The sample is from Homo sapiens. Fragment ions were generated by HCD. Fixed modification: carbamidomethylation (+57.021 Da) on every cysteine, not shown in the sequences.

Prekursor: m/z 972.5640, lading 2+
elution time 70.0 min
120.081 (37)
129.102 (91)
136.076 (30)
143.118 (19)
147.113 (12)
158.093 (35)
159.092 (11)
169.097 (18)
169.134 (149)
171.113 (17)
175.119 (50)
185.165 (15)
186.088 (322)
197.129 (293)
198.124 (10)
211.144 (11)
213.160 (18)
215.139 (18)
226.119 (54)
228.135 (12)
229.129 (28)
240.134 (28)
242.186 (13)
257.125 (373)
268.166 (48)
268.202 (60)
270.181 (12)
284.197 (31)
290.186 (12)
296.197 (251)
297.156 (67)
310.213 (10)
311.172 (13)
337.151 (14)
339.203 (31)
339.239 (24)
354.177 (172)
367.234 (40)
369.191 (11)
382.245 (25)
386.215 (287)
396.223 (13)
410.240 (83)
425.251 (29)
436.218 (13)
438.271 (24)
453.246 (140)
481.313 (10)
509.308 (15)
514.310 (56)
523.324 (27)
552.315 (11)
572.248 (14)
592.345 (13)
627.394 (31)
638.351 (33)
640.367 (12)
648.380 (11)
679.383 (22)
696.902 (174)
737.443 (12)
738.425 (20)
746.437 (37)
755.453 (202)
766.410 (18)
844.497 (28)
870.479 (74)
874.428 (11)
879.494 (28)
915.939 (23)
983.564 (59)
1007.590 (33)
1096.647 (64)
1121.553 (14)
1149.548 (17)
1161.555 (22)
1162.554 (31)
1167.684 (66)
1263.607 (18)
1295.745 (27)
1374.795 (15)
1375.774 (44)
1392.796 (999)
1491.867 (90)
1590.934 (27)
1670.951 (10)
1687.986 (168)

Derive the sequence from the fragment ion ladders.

For precursor m/z 972.5640 and charge 2+: neutral mass 1943.113 Da.

y ions: C-terminus first, starting mass water plus a proton (19.018):
y1 175.119: +156.101 = R
y? 386.215: +211.096 = a mass that would fit N + P
y? 514.310: +128.095 = K
y? 627.394: +113.084 = L/I
y? 755.453: +128.059 = Q
y? 870.479: +115.026 = D
y? 983.564: +113.085 = L/I
y? 1096.647: +113.083 = L/I
y? 1167.684: +71.037 = A
y? 1295.745: +128.061 = Q
y? 1392.796: +97.051 = P
y? 1491.867: +99.071 = V
y? 1590.934: +99.067 = V
y? 1687.986: +97.052 = P
MH+ - last y ion: 256.13 = a mass that would fit K + Q, or Q + Q

In the b series, reading runs from the N-terminus and begins at a proton (1.007):
b2 186.088: +185.081 = a mass that would fit A + N, or G + Q
b3 257.125: +71.037 = A
b4 354.177: +97.052 = P
b5 453.246: +99.069 = V
b6 552.315: +99.069 = V

Reading, N- to C-terminus: [185.081]APVVPQALLDQLK[211.096]R (unresolved stretches are given as masses). L stands for leucine or isoleucine, which have the same mass.

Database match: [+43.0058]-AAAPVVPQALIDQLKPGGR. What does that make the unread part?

Gap 185.081 -> [+43.0058]-AA (185.080)
Gap 211.096 -> PGG (211.096)
Whole peptide: calculated 1943.095 Da, measured 1943.113.

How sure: 0.90
Peak identities: 1392.796 y(13); 257.125 b(3); 186.088 b(2); 197.129 int. PV; 386.215 y(4); 296.197 int. PVV; 755.453 y(7); 696.902 y(13)++; 354.177 b(4); 1687.986 y(16); 169.134 int. PV-CO; 453.246 b(5); 1491.867 y(14); 410.240 int. PQAL; 870.479 y(8); 297.156 int. PQA; 1167.684 y(11); 1096.647 y(10); 983.564 y(9); 514.310 y(5); 226.119 int. PQ; 175.119 y(1); 268.166 int. APV; 1375.774 y(13)-NH3; 367.234 int. APVV; 746.437 y(14)++; 158.093 a(2); 638.351 int. PQALID; 627.394 y(6); 339.203 int. AAPV; 425.251 a(5); 229.129 a(3); 240.134 int. AAP; 844.497 y(16)++; 1295.745 y(12); 523.324 int. PQALI; 1590.934 y(15); 339.239 int. LKP; 738.425 y(7)-NH3; 169.097 int. AP; 1374.795 y(13)-H2O; 242.186 int. LK; 592.345 int. PVVPQA; 396.223 int. VPQA; 552.315 b(6); 648.380 y(12)++; 369.191 y(4)-NH3; 198.124 int. PQ-CO; 1670.951 y(16)-NH3